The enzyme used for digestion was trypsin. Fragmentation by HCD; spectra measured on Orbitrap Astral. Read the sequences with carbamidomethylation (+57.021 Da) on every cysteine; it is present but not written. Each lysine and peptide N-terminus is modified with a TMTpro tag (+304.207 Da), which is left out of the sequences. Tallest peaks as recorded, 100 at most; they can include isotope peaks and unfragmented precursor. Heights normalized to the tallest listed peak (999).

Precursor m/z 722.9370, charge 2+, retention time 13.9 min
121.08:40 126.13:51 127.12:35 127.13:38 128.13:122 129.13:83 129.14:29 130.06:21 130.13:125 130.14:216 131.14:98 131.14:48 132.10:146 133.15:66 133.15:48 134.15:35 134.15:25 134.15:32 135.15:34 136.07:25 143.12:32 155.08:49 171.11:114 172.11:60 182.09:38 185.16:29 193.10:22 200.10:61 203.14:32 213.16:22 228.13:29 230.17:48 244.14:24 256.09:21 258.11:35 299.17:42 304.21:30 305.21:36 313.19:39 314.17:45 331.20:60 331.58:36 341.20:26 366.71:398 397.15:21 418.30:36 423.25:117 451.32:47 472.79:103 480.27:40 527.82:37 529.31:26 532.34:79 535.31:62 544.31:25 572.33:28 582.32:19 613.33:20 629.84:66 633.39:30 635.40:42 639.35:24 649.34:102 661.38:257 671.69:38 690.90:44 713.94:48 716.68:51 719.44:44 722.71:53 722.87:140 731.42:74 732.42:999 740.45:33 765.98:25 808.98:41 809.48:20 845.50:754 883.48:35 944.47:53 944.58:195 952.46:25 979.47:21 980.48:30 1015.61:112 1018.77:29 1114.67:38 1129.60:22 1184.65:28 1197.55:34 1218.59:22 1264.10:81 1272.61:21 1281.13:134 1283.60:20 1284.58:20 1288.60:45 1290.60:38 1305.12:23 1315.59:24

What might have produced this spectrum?
INEAIVAVQAI (prob. 0.99)

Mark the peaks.
126.13 [reporter ion], 127.12 [reporter ion], 127.13 [reporter ion], 128.13 [reporter ion], 129.13 [reporter ion], 129.14 [reporter ion], 130.13 [reporter ion], 130.14 [reporter ion], 131.14 [reporter ion], 131.14 [reporter ion], 133.15 [reporter ion], 133.15 [reporter ion], 134.15 [reporter ion], 134.15 [reporter ion], 134.15 [reporter ion], 135.15 [reporter ion], 143.12 [int(VA-CO)], 171.11 [int(VA)], 172.11 [int(QA-CO)], 200.10 [int(QA)], 203.14 [y2], 228.13 [int(VQ)], 299.17 [int(AVQ)], 305.21 [whole tag], 313.19 [y3-H2O], 314.17 [y3-NH3], 331.20 [y3], 418.30 [b1], 532.34 [b2], 633.39 [a3], 661.38 [b3], 713.94 [precursor-H2O^2], 732.42 [b4], 845.50 [b5], 944.58 [b6], 1015.61 [b7], 1114.67 [b8]

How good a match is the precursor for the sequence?
The calculated m/z comes out at 722.9384, for an error of -1.9 ppm.

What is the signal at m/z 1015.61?
The m/z 1015.61 peak is b7, meaning the first 7 residues (INEAIVA), charge 1+.